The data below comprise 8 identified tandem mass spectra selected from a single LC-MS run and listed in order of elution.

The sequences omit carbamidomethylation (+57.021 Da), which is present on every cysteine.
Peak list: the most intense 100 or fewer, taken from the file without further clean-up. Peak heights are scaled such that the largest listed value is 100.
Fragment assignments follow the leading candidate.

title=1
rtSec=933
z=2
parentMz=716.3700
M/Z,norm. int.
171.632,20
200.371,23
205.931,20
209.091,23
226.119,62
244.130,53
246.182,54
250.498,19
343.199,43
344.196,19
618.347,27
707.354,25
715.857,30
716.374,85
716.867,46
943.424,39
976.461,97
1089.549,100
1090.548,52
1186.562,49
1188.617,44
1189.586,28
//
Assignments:
y2 +VK	246.18
y5 +KED	618.35
y9	976.46
y10 +L	1089.55
y11 +V	1188.62
b2 +DK	244.13
b3 +V	343.20
b11	1186.56
b2-H2O	226.12
precursor++	716.37
y10 M+1	1090.55
ID: DKVLGEGDKEDVK [0.90]

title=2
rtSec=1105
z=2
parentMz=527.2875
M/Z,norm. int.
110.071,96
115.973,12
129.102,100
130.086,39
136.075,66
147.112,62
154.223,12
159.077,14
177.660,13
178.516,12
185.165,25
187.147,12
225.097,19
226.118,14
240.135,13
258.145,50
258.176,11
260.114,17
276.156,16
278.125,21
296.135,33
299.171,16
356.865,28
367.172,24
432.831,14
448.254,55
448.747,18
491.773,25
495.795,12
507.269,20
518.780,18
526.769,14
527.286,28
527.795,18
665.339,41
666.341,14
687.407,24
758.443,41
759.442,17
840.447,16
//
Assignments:
y1 +K	147.11
y2 +E	276.16
y6	687.41
y7 +A	758.44
y8++ +H	448.25
y9++ +S	491.77
b2 +AS	159.08
b3 +H	296.14
b4 +A	367.17
b7 +LNA	665.34
y1-H2O	129.10
y1-NH3	130.09
y2-H2O	258.15
b3-H2O	278.13
precursor-NH3++	518.78
precursor++	527.29
SH internal	225.10
ALN internal	299.17
immonium H	110.07
b7 M+1	666.34
y7 M+1	759.44
ID: ASHALNALEK [0.99]

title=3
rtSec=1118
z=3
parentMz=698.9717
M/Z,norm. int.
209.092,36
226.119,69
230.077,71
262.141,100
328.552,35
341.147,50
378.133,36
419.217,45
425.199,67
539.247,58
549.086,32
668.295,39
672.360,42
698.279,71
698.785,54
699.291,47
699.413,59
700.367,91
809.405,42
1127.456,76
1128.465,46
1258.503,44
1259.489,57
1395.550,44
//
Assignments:
y2 +DK	262.14
y3 +Y	425.20
y4 +N	539.25
y5 +E	668.30
y9	1127.46
y10 +M	1258.50
y11 +H	1395.55
b8++	419.22
b2-NH3	226.12
b3-NH3	341.15
ND internal	230.08
y9 M+1	1128.47
ID: KNDVGSVHMDENTENYDK [0.90]

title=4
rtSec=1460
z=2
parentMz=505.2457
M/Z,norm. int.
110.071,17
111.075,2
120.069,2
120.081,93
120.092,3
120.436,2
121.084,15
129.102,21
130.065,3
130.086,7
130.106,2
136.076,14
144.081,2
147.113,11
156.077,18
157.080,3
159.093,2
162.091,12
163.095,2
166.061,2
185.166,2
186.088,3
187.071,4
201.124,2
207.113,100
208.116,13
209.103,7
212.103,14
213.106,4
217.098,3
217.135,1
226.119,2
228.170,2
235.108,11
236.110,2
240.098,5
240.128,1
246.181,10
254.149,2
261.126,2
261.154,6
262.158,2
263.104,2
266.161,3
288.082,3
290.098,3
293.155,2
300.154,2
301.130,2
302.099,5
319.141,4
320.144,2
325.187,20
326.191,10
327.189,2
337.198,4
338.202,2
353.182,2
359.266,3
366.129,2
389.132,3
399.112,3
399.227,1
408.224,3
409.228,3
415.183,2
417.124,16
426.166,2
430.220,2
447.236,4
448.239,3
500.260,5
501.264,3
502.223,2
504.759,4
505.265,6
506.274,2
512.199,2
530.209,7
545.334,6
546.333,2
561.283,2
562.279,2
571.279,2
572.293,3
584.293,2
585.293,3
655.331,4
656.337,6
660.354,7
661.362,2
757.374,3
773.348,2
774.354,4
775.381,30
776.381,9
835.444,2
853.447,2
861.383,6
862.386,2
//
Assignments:
y1 +K	147.11
y2 +V	246.18
y3 +I	359.27
y5 +GE	545.33
y6 +D	660.35
y7 +D	775.38
b2 +SF	235.11
y1-H2O	129.10
y1-NH3	130.09
y2-H2O	228.17
y7-H2O	757.37
b2-H2O	217.10
a2	207.11
GE internal	187.07
FD internal	263.10
DDG internal	288.08
GEI internal	300.15
DGE internal	302.10
GEIV internal	399.23
DGEI internal	415.18
DDGE internal	417.12
immonium F	120.08
immonium F M+1	121.08
y1-H2O M+1	130.11
a2 M+1	208.12
b2 M+1	236.11
y5 M+1	546.33
y6 M+1	661.36
y7 M+1	776.38
ID: SFDDGEIVK [0.99]

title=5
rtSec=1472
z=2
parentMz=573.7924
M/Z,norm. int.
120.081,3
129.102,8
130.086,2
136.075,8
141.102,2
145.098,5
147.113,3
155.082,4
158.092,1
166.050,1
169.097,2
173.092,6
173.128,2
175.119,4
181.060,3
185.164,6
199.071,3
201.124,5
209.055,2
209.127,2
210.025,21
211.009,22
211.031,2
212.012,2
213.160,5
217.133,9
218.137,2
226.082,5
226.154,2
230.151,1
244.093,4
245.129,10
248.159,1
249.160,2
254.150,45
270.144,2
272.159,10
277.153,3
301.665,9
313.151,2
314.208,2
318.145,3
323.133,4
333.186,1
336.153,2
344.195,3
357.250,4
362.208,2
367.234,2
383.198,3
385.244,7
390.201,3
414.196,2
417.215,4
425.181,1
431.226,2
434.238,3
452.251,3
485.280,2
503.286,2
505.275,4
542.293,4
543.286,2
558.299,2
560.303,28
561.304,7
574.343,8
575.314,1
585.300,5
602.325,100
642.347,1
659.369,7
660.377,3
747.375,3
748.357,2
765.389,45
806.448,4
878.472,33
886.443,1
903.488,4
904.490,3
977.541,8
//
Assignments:
y1 +K	147.11
y2 +T	248.16
y3 +N	362.21
y5 +PT	560.30
y6 +V	659.37
y7 +F	806.45
y8 +P	903.49
y8++	452.25
b2 +EN	244.09
y1-H2O	129.10
y1-NH3	130.09
y2-H2O	230.15
y3-H2O	344.20
y5-H2O	542.29
y5-NH3	543.29
y6-NH3	642.35
b2-H2O	226.08
b3-H2O	323.13
a3	313.15
immonium F	120.08
y5 M+1	561.30
y6 M+1	660.38
y8 M+1	904.49
ID: ENPFVPTNTK [0.99]

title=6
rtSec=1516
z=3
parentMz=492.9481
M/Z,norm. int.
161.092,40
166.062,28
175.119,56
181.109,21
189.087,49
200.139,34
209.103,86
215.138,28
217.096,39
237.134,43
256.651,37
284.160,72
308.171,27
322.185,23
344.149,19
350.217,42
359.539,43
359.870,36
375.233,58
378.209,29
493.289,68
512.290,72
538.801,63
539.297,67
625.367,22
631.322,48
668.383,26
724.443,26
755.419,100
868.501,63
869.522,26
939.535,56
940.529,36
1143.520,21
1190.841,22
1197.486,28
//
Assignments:
y1 +R	175.12
y3 +TV	375.23
y4 +H	512.29
y4++	256.65
y6 +GV	668.38
y7 +S	755.42
y7++	378.21
y8 +I	868.50
y9 +A	939.54
y10++ +H	538.80
b2 +ST	189.09
b3-H2O	284.16
a2	161.09
HA-CO internal	181.11
HA internal	209.10
TL internal	215.14
VH internal	237.13
VHA internal	308.17
HAI internal	322.19
LVH internal	350.22
y10++ M+1	539.30
ID: STLVHAISGVHTVR [0.99]

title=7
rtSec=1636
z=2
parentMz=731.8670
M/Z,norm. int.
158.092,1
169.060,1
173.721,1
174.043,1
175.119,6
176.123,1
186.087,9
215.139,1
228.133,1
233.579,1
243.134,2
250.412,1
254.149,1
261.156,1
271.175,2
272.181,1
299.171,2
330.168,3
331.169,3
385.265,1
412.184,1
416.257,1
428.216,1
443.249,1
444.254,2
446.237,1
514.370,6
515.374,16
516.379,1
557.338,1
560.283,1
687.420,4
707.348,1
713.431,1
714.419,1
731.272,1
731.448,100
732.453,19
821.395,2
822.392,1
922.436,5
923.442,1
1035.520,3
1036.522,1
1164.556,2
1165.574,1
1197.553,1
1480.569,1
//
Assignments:
y2 +NK	261.16
y4 +NA	446.24
y5 +N	560.28
y6 +F	707.35
y7 +N	821.40
y8 +T	922.44
y9 +I	1035.52
y10 +E	1164.56
b2 +AN	186.09
b3 +I	299.17
b4 +E	428.22
b2-NH3	169.06
a2	158.09
a3	271.18
a3 M+1	272.18
y7 M+1	822.39
y8 M+1	923.44
y9 M+1	1036.52
ID: ANIEITNFNNANK [0.99]

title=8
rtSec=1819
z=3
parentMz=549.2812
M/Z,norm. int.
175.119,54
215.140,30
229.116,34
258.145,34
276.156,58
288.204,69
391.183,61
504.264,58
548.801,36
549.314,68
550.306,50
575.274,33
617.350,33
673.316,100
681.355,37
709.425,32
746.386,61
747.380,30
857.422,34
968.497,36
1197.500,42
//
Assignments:
y2 +EK	276.16
y3 +D	391.18
y4 +I	504.26
y5 +I	617.35
y6 +E	746.39
b6	673.32
y2-H2O	258.15
y7-NH3	857.42
EV internal	229.12
ID: KNVDSEVQEIIDEK [0.90]

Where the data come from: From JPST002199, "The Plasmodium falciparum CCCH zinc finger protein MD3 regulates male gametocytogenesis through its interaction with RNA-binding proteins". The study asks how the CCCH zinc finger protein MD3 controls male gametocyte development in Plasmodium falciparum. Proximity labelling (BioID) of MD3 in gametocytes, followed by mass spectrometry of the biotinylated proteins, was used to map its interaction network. The sample: organism: Plasmodium falciparum. Digestion enzyme: trypsin. Fragmentation method: HCD.